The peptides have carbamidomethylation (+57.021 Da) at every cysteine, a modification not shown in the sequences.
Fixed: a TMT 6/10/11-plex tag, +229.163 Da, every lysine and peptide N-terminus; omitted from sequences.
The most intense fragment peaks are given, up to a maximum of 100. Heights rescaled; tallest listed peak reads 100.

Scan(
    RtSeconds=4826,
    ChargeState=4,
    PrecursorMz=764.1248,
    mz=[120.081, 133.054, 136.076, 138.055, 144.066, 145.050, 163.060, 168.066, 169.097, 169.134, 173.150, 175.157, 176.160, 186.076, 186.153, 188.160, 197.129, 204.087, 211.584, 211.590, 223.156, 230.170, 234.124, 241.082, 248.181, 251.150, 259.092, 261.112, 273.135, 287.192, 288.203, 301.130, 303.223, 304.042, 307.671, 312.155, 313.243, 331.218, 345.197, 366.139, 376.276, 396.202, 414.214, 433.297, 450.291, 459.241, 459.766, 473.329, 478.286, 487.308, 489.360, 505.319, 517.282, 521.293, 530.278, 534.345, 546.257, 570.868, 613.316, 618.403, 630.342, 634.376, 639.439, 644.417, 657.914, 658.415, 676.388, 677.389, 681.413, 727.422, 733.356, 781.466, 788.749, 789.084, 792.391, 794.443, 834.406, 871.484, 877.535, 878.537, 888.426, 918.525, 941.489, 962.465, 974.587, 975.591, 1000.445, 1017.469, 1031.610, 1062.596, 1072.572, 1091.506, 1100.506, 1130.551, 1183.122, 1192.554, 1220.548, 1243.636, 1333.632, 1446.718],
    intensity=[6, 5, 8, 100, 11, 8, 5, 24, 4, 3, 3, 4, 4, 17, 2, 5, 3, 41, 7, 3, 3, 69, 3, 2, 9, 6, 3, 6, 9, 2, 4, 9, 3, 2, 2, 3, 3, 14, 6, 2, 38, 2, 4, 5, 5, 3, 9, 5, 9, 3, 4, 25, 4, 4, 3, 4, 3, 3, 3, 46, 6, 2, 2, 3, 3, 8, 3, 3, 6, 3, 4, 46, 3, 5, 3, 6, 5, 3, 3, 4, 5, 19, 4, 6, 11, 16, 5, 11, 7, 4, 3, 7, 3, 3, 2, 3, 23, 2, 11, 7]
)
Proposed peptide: not identified

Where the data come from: Sample species: Mus musculus. Conditions of this sample: material: liver. Protease for the digest: trypsin. MS used: Q Exactive HF.